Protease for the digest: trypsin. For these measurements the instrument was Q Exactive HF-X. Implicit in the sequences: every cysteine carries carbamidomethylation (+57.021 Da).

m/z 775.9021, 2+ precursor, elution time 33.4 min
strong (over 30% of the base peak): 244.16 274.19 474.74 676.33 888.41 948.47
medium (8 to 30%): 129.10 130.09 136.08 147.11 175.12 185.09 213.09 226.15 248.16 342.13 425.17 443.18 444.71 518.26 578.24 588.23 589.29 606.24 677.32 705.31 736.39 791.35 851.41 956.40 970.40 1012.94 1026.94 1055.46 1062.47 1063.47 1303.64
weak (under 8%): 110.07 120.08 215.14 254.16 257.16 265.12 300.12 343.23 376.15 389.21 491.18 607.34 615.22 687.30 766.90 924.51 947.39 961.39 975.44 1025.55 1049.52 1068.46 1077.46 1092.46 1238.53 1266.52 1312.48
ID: RPWNVASLTYDTK
Reliability: probable, 90%
Alternatives: nothing close
Calculated mass: 1549.7889 Da
Error: +0.5 ppm
Matched intensity: 13%
Bonds covered: 5 of 12
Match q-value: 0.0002
Precursor neutral mass: 1549.790 Da
Order not fixed by the main ion series: R1-P2, W3-L8, Y10-D11
Peak annotations:
147.11,y1 +K
248.16,y2 +T
254.16,b2 +RP
924.51,b8
1025.55,b9 +T
1303.64,b11 +YD
129.10,y1-H2O
130.09,y1-NH3
766.90,prec-H2O²⁺
136.08,Imm-Y